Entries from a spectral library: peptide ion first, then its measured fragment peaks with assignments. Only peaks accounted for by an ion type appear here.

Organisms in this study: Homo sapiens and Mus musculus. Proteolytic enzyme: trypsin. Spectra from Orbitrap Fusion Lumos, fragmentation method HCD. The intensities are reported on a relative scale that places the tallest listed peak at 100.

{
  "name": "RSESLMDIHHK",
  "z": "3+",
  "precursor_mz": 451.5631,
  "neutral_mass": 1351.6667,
  "msms": {"147.112": [17, "y_1"], "201.123": [5, "SL internal"], "247.074": [5, "MD internal"], "247.129": [3, "HH-CO internal"], "251.150": [3, "IH internal"], "266.161": [16, "y_2-H2O"], "267.661": [10, "y_4++"], "275.125": [16, "HH internal"], "284.172": [27, "y_2"], "325.174": [6, "y_5++"], "366.177": [12, "DIH internal"], "373.182": [17, "b_3"], "381.689": [3, "y_6-H2O++"], "388.209": [6, "IHH internal"], "390.694": [8, "y_6++"], "403.219": [5, "y_3-H2O"], "421.230": [28, "y_3"], "432.220": [9, "a_4"], "442.204": [21, "b_4-H2O"], "445.559": [7, "precursor-H2O+++"], "460.215": [90, "b_4"], "497.217": [8, "MDIH internal"], "503.236": [9, "DIHH internal"], "534.315": [20, "y_4"], "545.304": [39, "a_5"], "555.288": [5, "b_5-H2O"], "573.299": [100, "b_5"], "631.332": [10, "y_5-H2O"], "649.341": [59, "y_5"], "704.339": [11, "b_6"], "762.369": [5, "y_6-H2O"], "780.382": [32, "y_6"], "802.339": [4, "b_7-NH3"], "819.366": [53, "b_7"], "932.449": [12, "b_8"], "1069.508": [8, "b_9"]}
}
Reliability: confident

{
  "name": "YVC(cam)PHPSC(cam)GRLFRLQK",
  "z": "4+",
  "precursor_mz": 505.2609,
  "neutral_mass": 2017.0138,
  "msms": {"147.113": [2, "y_1"], "207.124": [5, "PH-CO internal"], "230.096": [1, "C(cam)P-CO internal"], "232.112": [4, "VC(cam)-CO internal"], "235.120": [18, "PH internal"], "235.145": [49, "a_2"], "258.091": [6, "C(cam)P internal"], "260.107": [10, "VC(cam) internal"], "263.140": [7, "b_2"], "329.145": [1, "b_5++"], "395.151": [7, "C(cam)PH internal"], "423.171": [2, "b_3"], "454.589": [11, "y_11+++"], "494.220": [2, "VC(cam)PH internal"], "500.275": [52, "y_12+++"], "509.320": [1, "y_8++"], "532.626": [20, "y_13+++"], "585.970": [42, "y_14+++"], "586.304": [50, "y_14+++ M+1"], "589.336": [2, "y_9++"], "618.992": [17, "y_15+++"], "619.327": [21, "y_15+++ M+1"], "624.341": [2, "y_10-NH3++"], "632.852": [9, "y_10++"], "633.350": [12, "y_10++ M+1"], "657.283": [1, "b_5"], "672.374": [3, "y_11-H2O++"], "672.868": [9, "y_11-NH3++"], "681.379": [100, "y_11++"], "740.904": [1, "y_12-H2O++"], "741.400": [2, "y_12-NH3++"], "749.908": [25, "y_12++"], "789.427": [1, "y_13-H2O++"], "789.924": [3, "y_13-NH3++"], "798.435": [51, "y_13++"], "878.449": [1, "y_14++"], "1344.721": [1, "y_11-NH3"]}
}
Reliability: confident

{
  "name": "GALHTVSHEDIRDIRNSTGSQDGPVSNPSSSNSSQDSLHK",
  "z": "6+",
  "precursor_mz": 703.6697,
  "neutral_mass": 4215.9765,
  "msms": {"147.113": [2, "y_1"], "157.097": [2, "PS-CO internal"], "185.092": [2, "PS internal"], "202.083": [5, "NS internal"], "284.173": [4, "y_2"], "351.215": [2, "a_4"], "379.210": [4, "b_4"], "451.224": [2, "y_8++"], "458.549": [15, "y_13+++"], "480.259": [2, "b_5"], "484.289": [4, "y_4"], "524.248": [5, "b_10++"], "551.762": [3, "y_10++"], "590.948": [4, "y_17+++"], "595.277": [6, "y_11++"], "599.314": [6, "y_5"], "638.793": [6, "y_12++"], "650.327": [3, "b_12-NH3++"], "678.315": [7, "y_13-H2O++"], "678.815": [10, "y_13-H2O++ M+1"], "687.320": [73, "y_13++"], "710.353": [3, "y_6-NH3"], "716.358": [9, "b_13++"], "727.375": [5, "y_6"], "735.830": [3, "y_14-NH3++"], "744.341": [8, "y_14++"], "759.046": [8, "b_21+++"], "779.347": [6, "y_15-NH3++"], "787.857": [15, "y_15++"], "797.388": [15, "b_22+++"], "814.407": [8, "y_7"], "816.396": [100, "b_23+++"], "837.392": [4, "y_16++"], "848.747": [3, "b_24+++"], "881.769": [13, "b_25+++"], "885.919": [4, "y_17++"], "901.440": [9, "y_8"], "910.781": [7, "b_26+++"], "948.793": [7, "b_27+++"], "1015.482": [5, "y_9"], "1047.487": [11, "b_10"], "1102.514": [6, "y_10"], "1189.546": [8, "y_11"], "1224.089": [2, "b_23++"], "1276.577": [5, "y_12"], "1373.629": [4, "y_13"]}
}
Reliability: confident

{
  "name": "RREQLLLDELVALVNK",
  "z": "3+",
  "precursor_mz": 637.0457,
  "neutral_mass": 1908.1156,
  "msms": {"147.113": [19, "y_1"], "185.165": [2, "LV-CO internal"], "213.160": [3, "LV internal"], "221.630": [5, "b_3++"], "243.145": [5, "y_2-H2O"], "244.129": [17, "y_2-NH3"], "261.156": [51, "y_2"], "342.201": [3, "b_5++"], "343.197": [3, "y_3-NH3"], "360.224": [14, "y_3"], "398.743": [3, "b_6++"], "455.285": [7, "b_7++"], "473.308": [5, "y_4"], "504.288": [3, "b_8-NH3++"], "512.799": [57, "b_8++"], "544.345": [8, "y_5"], "568.810": [3, "b_9-NH3++"], "577.319": [21, "b_9++"], "631.043": [4, "precursor-H2O+++"], "631.371": [16, "precursor-NH3+++"], "631.706": [24, "precursor-NH3+++ M+1"], "633.862": [41, "b_10++"], "643.413": [6, "y_6"], "666.368": [4, "b_5-NH3"], "683.396": [42, "b_5"], "718.914": [100, "b_12++"], "756.497": [4, "y_7"], "775.456": [92, "b_13++"], "775.957": [95, "b_13++ M+1"], "779.450": [4, "b_6-NH3"], "824.990": [54, "b_14++"], "825.491": [66, "b_14++ M+1"], "868.015": [3, "y_15-H2O++"], "882.011": [32, "b_15++"], "882.509": [50, "b_15++ M+1"], "885.539": [14, "y_8"], "1000.565": [7, "y_9"], "1024.580": [8, "b_8"], "1113.648": [4, "y_10"]}
}
Reliability: confident